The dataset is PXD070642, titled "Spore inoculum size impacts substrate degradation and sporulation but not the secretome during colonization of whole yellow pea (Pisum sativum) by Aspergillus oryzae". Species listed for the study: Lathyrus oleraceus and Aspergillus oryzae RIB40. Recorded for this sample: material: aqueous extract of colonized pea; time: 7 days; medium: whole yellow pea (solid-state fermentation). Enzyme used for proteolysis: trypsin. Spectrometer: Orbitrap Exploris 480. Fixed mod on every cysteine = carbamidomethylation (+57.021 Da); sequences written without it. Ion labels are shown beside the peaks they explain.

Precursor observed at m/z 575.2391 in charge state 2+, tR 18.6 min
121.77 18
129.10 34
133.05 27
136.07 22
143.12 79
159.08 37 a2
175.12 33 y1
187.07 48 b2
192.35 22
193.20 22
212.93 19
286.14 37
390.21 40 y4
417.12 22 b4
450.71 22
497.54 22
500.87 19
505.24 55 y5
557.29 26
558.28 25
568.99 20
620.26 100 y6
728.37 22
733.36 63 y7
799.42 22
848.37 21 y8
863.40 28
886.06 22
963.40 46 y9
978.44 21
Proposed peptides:
1) ADDDLDDGSAR, probability 99%
Chemical formula: C43H68N14O23
Theoretical neutral mass: 1148.4582 Da
Mass error: +4.8 ppm
Intensity explained: 47%
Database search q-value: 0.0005
From protein: DNA, SC102 (AO090102000107, Q2UB52)
Protein positions: 91-101
Taxon: Aspergillus oryzae
Precursor neutral mass: 1148.464 Da
Cleavage: one end was not made by the enzyme
Stretches of unproven order: A1-D2, G8-A10